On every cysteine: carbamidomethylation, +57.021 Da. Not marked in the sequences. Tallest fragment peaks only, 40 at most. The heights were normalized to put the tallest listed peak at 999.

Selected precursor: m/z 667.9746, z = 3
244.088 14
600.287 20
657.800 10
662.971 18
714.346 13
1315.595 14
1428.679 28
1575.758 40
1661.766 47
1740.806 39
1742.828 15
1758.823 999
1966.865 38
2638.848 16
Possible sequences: {"DQPSFLDCLNHQCIVR": "90%"}
Modifications: only the fixed ones; Monoisotopic mass: 2000.9197 Da; Explained intensity: 87%; Backbone bonds with an ion: 5 of 15; Order taken from the database: D1-Q2, S4-F5, C8-R16
Interpreted peaks:
600.287: y9^2+
657.800: y10^2+
714.346: y11^2+
1661.766: y13
1758.823: y14
244.088: b2
1740.806: y14-H2O

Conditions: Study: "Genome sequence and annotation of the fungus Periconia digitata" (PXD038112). The material is from Periconia digitata. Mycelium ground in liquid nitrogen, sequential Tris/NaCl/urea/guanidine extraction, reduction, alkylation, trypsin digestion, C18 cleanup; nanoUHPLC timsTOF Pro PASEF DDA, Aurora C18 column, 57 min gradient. The sample: strain: Y3 (CNCM I-4278); material: mycelium. The sample was digested using trypsin. Data were collected on timsTOF Pro.